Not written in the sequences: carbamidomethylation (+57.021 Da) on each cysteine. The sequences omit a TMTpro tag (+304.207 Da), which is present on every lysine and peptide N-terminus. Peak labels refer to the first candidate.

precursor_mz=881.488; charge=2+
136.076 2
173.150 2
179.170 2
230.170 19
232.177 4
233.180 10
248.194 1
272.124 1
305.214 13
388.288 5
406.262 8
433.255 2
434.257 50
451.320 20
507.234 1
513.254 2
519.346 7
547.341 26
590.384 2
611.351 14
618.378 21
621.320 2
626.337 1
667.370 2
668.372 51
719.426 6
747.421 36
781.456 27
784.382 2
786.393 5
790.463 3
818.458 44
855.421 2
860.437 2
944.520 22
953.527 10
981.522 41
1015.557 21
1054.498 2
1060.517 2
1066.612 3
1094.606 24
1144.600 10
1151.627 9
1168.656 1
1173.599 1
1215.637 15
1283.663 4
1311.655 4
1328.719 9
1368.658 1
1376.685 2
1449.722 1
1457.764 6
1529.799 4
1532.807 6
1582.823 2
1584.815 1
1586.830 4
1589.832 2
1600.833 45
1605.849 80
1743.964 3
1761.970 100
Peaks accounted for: 136.08 (Imm-Y); 272.12 (int. AEA); 305.21 (tag ion); 406.26 (a1); 434.26 (b1); 451.32 (y1); 519.35 (a2); 547.34 (b2); 590.38 (a3); 611.35 (y2); 618.38 (b3); 668.37 (y3); 719.43 (a4); 747.42 (b4); 781.46 (y4); 790.46 (a5); 818.46 (b5); 944.52 (y5); 953.53 (a6); 981.52 (b6); 1015.56 (y6); 1066.61 (a7); 1094.61 (b7); 1144.60 (y7); 1151.63 (b8); 1215.64 (y8); 1283.66 (a9); 1311.66 (b9); 1328.72 (y9); 1761.97 (p)
Matches:
1. EIAEAYLGCK, almost certain, 99%
Theoretical neutral mass: 1760.9628 Da | Matched intensity: 72% | Cleavages seen: 9 of 9 | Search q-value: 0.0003 | From protein: Heat shock-related 70 kDa protein 2 (HSPA2, A0A9F2WGJ4) | Protein positions: 130-139 | Taxon: Python bivittatus | Observed mass: 1760.961 Da

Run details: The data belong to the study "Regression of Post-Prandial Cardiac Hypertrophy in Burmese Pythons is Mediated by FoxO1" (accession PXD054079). The sample is from Python bivittatus. Recorded for this sample: material: heart ventricle tissue; mixed: pooled feeding timepoints (TMT multiplex). Proteins were digested with trypsin. MS used: Q Exactive HF-X. Charge deconvolution was applied to those fragments whose charge was readable.